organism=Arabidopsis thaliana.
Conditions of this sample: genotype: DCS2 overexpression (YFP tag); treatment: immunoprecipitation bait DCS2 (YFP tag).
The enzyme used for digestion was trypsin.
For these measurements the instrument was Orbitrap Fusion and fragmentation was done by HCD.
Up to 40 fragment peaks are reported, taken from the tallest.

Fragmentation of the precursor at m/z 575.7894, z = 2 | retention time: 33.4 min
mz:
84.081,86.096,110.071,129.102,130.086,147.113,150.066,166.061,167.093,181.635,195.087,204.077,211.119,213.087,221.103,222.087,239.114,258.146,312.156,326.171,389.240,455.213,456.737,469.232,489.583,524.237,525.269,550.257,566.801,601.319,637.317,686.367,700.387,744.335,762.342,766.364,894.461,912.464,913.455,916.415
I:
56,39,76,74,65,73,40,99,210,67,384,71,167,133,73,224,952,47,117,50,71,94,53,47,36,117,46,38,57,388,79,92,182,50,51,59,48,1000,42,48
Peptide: THPDVPDIEK, probability 0.99
PTMs: none
Elemental formula: C50H79N13O18
Mass error: -2.0 ppm
Share of listed intensity explained: 74%
Precursor neutral mass: 1149.564 Da
Order not shown by the fragments: P3-D4, P6-D7, I8-E9
Ion assignments:
147.113	y1
389.240	y3
601.319	y5
700.387	y6
912.464	y8
456.737	y8 2+
525.269	y9 2+
239.114	b2
550.257	b5
762.342	b7
129.102	y1-H2O
130.086	y1-NH3
258.146	y2-H2O
894.461	y8-H2O
221.103	b2-H2O
744.335	b7-H2O
211.119	a2
213.087	int PD
312.156	int PDV
326.171	int PDI
455.213	int PDIE
524.237	int PDVPD
637.317	int PDVPDI
84.081	imm. K-NH3
86.096	imm. L/I
110.071	imm. H